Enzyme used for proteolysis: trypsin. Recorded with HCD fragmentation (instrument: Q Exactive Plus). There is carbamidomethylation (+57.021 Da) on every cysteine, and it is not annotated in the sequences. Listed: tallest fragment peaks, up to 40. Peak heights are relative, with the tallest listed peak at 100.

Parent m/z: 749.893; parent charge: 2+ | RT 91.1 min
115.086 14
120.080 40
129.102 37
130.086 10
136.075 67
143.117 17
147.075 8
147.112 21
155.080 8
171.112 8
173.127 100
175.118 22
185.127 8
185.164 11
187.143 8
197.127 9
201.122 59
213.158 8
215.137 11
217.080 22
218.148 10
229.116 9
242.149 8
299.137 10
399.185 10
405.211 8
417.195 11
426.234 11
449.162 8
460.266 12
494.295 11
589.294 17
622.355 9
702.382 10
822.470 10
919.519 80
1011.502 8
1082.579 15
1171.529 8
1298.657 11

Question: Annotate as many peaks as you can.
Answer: y1 +K 147.112; y2 +A 218.148; y4 +YI 494.295; y5 +Q 622.355; y7 +SI 822.470; y8 +P 919.519; y8²⁺ 460.266; y9 +Y 1082.579; y11 +TD 1298.657; b2 +SI 201.122; b4 +TD 417.195; y1-H2O 129.102; y1-NH3 130.086; b4-H2O 399.185; a2 173.127; IA internal 185.127; IT-CO internal 187.143; IT-H2O internal 197.127; IT internal 215.137; TD internal 217.080; IQ internal 242.149; IQY internal 405.211; PSIQ internal 426.234; PSIQY internal 589.294; PSIQYI internal 702.382; immonium Y 136.075

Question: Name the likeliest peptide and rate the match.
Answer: SITDYPSIQYIAK - very high

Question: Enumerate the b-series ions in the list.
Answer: b2 and b4.

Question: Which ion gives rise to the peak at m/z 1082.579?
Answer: m/z 1082.579 is assigned as y9, that is, the last 9 residues (YPSIQYIAK), charge 1+.

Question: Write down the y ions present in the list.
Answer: y1, y2, y4, y5, y7, y8, y9 and y11.

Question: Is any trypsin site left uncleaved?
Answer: Missed sites: 0.